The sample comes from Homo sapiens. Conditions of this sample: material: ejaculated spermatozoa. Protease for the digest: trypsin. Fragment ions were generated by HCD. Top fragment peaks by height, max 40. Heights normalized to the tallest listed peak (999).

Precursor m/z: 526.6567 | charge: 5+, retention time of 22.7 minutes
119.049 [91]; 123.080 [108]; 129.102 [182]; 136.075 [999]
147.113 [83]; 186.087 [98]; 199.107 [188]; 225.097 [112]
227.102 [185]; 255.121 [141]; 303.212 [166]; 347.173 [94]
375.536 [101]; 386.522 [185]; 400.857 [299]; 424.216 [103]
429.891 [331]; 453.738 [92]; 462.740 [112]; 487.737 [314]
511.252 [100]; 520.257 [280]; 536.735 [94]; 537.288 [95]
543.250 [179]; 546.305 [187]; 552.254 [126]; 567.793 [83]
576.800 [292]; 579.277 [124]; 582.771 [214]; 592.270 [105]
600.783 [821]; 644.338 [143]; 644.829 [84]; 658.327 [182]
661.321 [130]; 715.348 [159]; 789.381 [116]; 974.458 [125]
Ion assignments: 147.113 [y_1], 303.212 [y_2], 546.305 [y_4], 661.321 [y_5], 789.381 [y_6], 974.458 [y_8], 487.737 [y_8^2], 552.254 [y_9^2], 600.783 [y_10^2], 400.857 [y_10^3], 225.097 [b_2], 537.288 [b_5], 462.740 [b_8^2], 520.257 [b_9^2], 347.173 [b_9^3], 576.800 [b_10^2], 658.327 [b_11^2], 715.348 [b_12^2], 129.102 [y_1-H2O], 543.250 [y_9-H2O^2], 592.270 [y_10-NH3^2], 453.738 [b_8-H2O^2], 511.252 [b_9-H2O^2], 567.793 [b_10-H2O^2], 186.087 [int. GQ], 199.107 [int. PE-CO], 227.102 [int. PE], 136.075 [immonium Y]
Potential peptides:
* SHRGVC(cam)KVDLYNPEGQQDQDRK, probability 0.99
Modifications: carbamidomethylation on C6; Monoisotopic mass: 2628.2463 Da; Precursor mass error: +0.3 ppm; Intensity explained: 77%; Protein: A-kinase anchor protein 4 (AKAP4, Q5JQC9); Protein positions: 19-40; Residues the ladder does not order: S1-H2, R3-V5, C6-V8, G15-Q16, Q19-D20